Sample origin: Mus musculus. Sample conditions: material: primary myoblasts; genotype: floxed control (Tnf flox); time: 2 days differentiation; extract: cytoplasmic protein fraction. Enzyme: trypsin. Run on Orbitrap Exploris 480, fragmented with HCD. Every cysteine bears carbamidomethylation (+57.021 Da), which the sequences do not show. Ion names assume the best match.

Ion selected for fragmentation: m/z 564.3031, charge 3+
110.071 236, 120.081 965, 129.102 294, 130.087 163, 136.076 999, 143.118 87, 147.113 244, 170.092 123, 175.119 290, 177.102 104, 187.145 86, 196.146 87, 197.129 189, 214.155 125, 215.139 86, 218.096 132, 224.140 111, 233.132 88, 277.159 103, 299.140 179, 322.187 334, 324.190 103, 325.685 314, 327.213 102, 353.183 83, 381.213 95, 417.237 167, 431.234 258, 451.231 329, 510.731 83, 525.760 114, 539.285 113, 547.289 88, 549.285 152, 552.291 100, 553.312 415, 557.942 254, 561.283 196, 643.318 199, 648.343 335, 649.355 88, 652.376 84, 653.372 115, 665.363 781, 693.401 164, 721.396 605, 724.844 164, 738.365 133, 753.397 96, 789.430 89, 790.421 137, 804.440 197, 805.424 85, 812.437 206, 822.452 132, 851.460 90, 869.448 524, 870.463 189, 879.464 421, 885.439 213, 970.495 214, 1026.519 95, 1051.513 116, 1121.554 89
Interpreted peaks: 175.12 y1 +R | 322.19 y2 +F | 451.23 y3 +E | 665.36 y5 +TL | 812.44 y6 +F | 869.45 y7 +G | 970.50 y8 +T | 327.21 b3 +VAR | 553.31 b5 +PE | 277.16 b5(2+) | 325.69 b6(2+) +P | 721.40 b7 +A | 822.45 b8 +T | 879.46 b9 +G | 1026.52 b10 +F | 547.29 y4-NH3 | 648.34 y5-NH3 | 1121.55 y10-NH3 | 561.28 y10-NH3(2+) | 804.44 b8-H2O | 805.42 b8-NH3 | 431.23 b9-H2O(2+) | 143.12 a2 | 693.40 a7 | 187.15 TL-CO internal | 197.13 TL-H2O internal | 215.14 TL internal | 120.08 immonium F
Shortlist:
- VARPEPATGFTLEFR - 0.99
Molecular formula: C77H119N21O22
Precursor mass error: +2.1 ppm
From protein: Fascin (Fscn1, Q61553)
Position in protein: 203-217
Neutral mass: 1689.887 Da
Peptide ends: one end was not made by the enzyme